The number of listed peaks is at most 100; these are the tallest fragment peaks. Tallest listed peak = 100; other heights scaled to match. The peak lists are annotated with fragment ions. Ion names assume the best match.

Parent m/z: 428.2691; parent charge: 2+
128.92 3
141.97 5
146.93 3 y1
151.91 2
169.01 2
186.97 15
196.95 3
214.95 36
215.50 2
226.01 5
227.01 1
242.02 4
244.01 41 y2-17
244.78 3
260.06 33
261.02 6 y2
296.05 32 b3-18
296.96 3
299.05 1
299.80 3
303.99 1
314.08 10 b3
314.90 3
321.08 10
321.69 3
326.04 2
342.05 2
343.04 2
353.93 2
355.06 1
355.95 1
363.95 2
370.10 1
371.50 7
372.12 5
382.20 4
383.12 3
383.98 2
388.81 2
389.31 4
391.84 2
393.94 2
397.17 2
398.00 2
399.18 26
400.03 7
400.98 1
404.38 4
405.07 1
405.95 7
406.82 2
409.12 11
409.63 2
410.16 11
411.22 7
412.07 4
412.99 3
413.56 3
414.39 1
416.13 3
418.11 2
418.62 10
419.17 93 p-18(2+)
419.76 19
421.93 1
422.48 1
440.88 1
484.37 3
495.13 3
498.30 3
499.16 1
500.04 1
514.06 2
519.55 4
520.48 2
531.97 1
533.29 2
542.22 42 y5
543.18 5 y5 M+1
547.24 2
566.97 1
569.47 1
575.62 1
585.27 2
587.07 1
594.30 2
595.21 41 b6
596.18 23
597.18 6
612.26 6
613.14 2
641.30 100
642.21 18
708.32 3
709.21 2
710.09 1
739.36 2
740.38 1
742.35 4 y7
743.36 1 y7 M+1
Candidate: ISLPLANK
Estimated confidence: low
Lower-ranked matches: EIQLKPK, very low
Different peptides fit this precursor.
Observed mass: 854.524 Da

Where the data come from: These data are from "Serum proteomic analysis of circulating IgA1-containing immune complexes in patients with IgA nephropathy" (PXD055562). The biological source of the sample is Homo sapiens. Digested with trypsin. MS used: LTQ Orbitrap Velos. MS2 resolution: low (0.5 m/z tolerance).